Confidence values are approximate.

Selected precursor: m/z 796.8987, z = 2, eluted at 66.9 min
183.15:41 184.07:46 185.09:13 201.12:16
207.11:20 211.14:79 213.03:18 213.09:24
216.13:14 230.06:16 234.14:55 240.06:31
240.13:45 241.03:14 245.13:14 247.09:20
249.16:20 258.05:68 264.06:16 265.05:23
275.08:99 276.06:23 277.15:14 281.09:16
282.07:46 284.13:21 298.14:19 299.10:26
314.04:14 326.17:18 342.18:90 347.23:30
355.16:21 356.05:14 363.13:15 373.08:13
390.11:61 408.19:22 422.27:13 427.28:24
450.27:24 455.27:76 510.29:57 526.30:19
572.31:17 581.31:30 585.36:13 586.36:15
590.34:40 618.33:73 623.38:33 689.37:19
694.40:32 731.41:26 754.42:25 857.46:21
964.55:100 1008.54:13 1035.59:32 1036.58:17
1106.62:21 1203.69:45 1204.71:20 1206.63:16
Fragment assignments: 964.55 = y8; 275.08 = b2; 342.18 = internal PLM; 455.27 = internal PLML; 618.33 = internal PLMLY; 258.05 = b2-NH3; 390.11 = b3; 510.29 = y4; 234.14 = y2; 240.13 = internal PAA; 1203.69 = y11; 623.38 = y5; 1035.59 = y9; 347.23 = y3; 581.31 = internal PAAPLM; 731.41 = internal PLMLYI; 754.42 = y6; 450.27 = internal PAAPL; 408.19 = internal MLY; 1106.62 = y10; 284.13 = internal DPA; 355.16 = internal DPAA; 247.09 = a2; 216.13 = y2-H2O; 373.08 = b3-NH3
Assignment: NC[+57.0215]DPAAPLMLYISK
Confidence: 0.99
Other candidates: n/a
Elemental formula: C70H113N17O21S2
Calculated monoisotopic mass: 1591.7738 Da
Intensity explained: 56%
Backbone bonds with an ion: 10 of 13
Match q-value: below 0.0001
Protein match: Elongation factor 2 (LMXM_36_0180, E9ASD6)
Location: 371-384

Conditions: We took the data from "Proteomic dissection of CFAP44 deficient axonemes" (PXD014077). The sample originates from Leishmania mexicana MHOM/GT/2001/U1103. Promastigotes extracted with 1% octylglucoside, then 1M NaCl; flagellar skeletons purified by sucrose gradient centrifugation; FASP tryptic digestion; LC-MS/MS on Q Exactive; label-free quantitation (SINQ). Sample details: strain: MHOM/GT/2001/U1103 Cas9 T7; material: flagellar skeletons (axonemes) of promastigotes; genotype: parental (Cas9 T7); extract: detergent- and salt-insoluble flagellar skeleton fraction. The protein sample was treated with trypsin for digestion. Precursors were fragmented using HCD; instrument: Q Exactive.